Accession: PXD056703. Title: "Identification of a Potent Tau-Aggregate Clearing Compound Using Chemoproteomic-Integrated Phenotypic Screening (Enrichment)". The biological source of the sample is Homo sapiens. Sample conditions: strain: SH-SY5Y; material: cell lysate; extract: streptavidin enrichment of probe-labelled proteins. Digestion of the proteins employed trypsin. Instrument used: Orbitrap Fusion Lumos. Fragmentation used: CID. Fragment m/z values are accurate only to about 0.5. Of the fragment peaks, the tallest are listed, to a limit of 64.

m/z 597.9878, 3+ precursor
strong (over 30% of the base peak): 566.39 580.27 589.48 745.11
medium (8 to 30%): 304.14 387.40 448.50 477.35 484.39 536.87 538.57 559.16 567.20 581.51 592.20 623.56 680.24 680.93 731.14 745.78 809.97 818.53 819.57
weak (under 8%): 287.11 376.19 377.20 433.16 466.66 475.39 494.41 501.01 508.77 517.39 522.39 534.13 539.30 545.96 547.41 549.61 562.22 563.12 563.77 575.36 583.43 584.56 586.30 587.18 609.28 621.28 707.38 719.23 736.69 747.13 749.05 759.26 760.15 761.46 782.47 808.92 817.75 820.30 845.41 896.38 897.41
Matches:
  (+229.16)-GK(+229.16)ELETENEER	0.95
Calculated monoisotopic mass: 1790.9416 Da; Error: -0.0 ppm; Explained intensity: 21%; Cleavages seen: 5 of 10; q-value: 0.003; Source protein: Mitochondrial nucleoid-associated protein 1 (MTNAP1, Q9BSJ5); Location: 67-77; Order not fixed by the main ion series: G1-E3, L4-T6, E10-R11
Peak assignments: b9²⁺ at 745.11, parent-H2O³⁺ at 592.20, y2 at 304.14, b3²⁺ at 387.40, b7²⁺ at 623.56, b6²⁺ at 559.16, b8²⁺ at 680.24, y3 at 433.16